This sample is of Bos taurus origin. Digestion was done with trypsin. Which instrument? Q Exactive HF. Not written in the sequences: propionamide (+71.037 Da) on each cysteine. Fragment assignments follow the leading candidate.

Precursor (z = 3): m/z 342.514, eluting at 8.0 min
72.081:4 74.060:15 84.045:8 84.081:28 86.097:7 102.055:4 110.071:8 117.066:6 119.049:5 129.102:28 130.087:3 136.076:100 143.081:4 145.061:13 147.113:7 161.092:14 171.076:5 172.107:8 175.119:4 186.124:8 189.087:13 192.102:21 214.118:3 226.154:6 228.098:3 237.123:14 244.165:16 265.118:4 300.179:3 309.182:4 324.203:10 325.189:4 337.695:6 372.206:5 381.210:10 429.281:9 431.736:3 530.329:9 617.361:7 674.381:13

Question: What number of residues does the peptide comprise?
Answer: The peptide is 10 residues long.

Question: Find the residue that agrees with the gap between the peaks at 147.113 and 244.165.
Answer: Gap 97.052: proline (P), residue mass 97.053.

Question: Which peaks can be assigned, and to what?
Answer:
  147.113 y1 +K
  74.060 y1^2+
  244.165 y2 +P
  429.281 y4 +GK
  530.329 y5 +T
  617.361 y6 +S
  309.182 y6^2+
  674.381 y7 +G
  337.695 y7^2+
  381.210 y8^2+ +S
  431.736 y9^2+ +T
  265.118 b2 +YT
  129.102 y1-18
  130.087 y1-17
  226.154 y2-18
  300.179 y6-18^2+
  372.206 y8-18^2+
  237.123 a2
  117.066 internal SG-28
  145.061 internal SG
  161.092 internal TS-28
  171.076 internal TS-18
  186.124 internal GK
  189.087 internal TS
  84.081 immonium K-17
  136.076 immonium Y

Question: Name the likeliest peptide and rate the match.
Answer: YTSGSTGKPK (99%)

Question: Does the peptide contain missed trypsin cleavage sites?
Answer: None present.